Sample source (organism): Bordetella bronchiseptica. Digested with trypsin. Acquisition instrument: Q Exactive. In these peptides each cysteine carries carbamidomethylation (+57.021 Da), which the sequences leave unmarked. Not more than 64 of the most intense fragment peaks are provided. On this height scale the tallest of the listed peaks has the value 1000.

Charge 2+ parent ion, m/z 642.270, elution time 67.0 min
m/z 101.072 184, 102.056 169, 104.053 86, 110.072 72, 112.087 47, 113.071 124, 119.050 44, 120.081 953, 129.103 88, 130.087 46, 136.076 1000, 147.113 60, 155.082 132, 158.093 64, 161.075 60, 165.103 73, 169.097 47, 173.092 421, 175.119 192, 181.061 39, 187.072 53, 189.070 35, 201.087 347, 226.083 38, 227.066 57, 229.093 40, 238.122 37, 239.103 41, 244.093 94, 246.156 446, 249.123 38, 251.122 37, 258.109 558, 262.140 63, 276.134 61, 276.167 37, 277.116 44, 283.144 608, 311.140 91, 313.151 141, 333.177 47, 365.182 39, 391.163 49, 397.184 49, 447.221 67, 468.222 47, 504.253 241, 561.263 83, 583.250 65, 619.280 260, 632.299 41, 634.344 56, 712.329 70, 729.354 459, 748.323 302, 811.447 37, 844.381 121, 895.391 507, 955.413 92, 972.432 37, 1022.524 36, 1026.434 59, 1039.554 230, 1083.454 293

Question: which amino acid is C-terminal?
Arginine, i.e. R.

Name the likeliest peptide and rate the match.
AEGMFEDNNTR (confidence 99%)

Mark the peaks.
102.056 = imm(E), 104.053 = imm(M), 112.087 = imm(R-NH3), 120.081 = imm(F), 158.093 = y1-NH3, 161.075 = internal GM-CO, 173.092 = a2, 175.119 = y1, 187.072 = internal EG, 189.070 = internal GM, 201.087 = b2, 229.093 = internal NN, 258.109 = b3, 276.167 = y2, 504.253 = y4, 619.280 = y5, 748.323 = y6, 895.391 = y7, 1026.434 = y8, 1083.454 = y9
Probable co-eluting peptide: YFQDPANNADK (2+, m/z 641.79): 147.113 = y1, 262.140 = y2, 311.140 = b2, 333.177 = y3, 447.221 = y4, 561.263 = y5, 632.299 = y6, 729.354 = y7, 844.381 = y8, 972.432 = y9